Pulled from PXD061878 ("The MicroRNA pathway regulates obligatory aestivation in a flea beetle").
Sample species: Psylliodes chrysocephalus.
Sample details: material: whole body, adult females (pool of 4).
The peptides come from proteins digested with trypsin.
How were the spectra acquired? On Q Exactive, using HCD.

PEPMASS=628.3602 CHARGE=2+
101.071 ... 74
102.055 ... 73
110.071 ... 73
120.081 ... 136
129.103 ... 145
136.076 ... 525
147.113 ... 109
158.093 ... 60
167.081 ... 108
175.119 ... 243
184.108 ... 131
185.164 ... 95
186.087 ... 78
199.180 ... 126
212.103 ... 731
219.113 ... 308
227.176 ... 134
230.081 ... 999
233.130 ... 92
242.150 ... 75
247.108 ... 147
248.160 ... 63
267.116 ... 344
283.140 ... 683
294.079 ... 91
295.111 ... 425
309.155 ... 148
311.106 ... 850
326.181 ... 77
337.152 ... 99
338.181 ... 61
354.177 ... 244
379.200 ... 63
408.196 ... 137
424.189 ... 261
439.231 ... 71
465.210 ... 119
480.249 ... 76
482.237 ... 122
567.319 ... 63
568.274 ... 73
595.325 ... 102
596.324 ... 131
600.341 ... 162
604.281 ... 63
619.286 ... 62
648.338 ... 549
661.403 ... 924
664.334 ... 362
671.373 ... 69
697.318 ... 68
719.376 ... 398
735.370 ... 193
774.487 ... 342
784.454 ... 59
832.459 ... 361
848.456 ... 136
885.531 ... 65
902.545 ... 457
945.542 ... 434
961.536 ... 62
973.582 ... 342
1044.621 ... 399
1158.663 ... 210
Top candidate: PNAAQLPIIYR, probability 99%
PTMs: none | Calculated mass: 1254.7085 Da | Intensity explained: 44% | Bond coverage: 8 of 10 | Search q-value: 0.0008 | Taxon: Psylliodes chrysocephalus | Observed mass: 1254.706 Da | Stretches of unproven order: P7-I9
Peak assignments: 101.071 is Q immonium | 136.076 is Y immonium | 158.093 is y1-NH3 | 175.119 is y1 | 184.108 is a2 | 186.087 is int. NA | 199.180 is int. II-CO | 212.103 is b2 | 227.176 is int. II | 242.150 is int. QL | 283.140 is b3 | 326.181 is a4 | 337.152 is b4-NH3 | 338.181 is y2 | 354.177 is b4 | 465.210 is b5-NH3 | 482.237 is b5 | 595.325 is b6 | 661.403 is y5 | 774.487 is y6 | 902.545 is y7 | 973.582 is y8 | 1044.621 is y9 | 1158.663 is y10